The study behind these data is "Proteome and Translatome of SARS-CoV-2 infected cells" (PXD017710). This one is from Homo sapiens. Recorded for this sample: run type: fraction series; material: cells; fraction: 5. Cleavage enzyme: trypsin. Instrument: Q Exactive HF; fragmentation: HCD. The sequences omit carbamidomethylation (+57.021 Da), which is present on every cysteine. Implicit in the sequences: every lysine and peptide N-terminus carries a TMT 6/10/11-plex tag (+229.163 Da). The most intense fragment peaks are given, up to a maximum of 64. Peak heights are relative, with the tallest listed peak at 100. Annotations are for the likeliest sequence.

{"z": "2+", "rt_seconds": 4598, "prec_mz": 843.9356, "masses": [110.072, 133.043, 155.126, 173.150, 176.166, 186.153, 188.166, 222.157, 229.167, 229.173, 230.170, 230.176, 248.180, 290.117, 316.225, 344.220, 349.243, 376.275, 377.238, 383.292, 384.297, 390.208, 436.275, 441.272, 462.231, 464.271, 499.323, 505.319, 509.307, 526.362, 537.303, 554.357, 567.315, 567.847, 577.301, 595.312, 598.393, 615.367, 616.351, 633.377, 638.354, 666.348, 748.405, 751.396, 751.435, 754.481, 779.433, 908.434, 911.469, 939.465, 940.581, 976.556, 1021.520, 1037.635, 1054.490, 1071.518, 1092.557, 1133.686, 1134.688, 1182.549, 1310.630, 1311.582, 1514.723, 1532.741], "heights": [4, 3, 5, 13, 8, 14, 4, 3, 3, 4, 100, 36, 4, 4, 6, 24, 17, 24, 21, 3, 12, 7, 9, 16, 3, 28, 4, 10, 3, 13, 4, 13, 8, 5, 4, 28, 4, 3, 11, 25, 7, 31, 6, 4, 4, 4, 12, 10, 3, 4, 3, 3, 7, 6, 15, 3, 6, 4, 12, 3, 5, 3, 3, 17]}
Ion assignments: 376.275 y1, 505.319 y2, 633.377 y3, 748.405 y4, 908.434 y5, 1021.520 y6, 1092.557 y7, 1310.630 y9, 377.238 b1, 464.271 b2, 595.312 b3, 666.348 b4, 779.433 b5, 939.465 b6, 1054.490 b7, 1182.549 b8, 1311.582 b9, 615.367 y3-18, 616.351 y3-17, 577.301 b3-18, 349.243 a1, 436.275 a2, 567.315 a3, 638.354 a4, 751.435 a5, 911.469 a6, 290.117 internal SMA, 133.043 immonium C(cam), 230.170 intact tag
Sequence: FSMALCDQEK [secure]
Mods: only the fixed ones
Calculated mass: 1685.8523 Da
Precursor mass error: +2.6 ppm
Share of listed intensity explained: 60%
Bonds covered: 9 of 9
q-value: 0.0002
Neutral mass: 1685.857 Da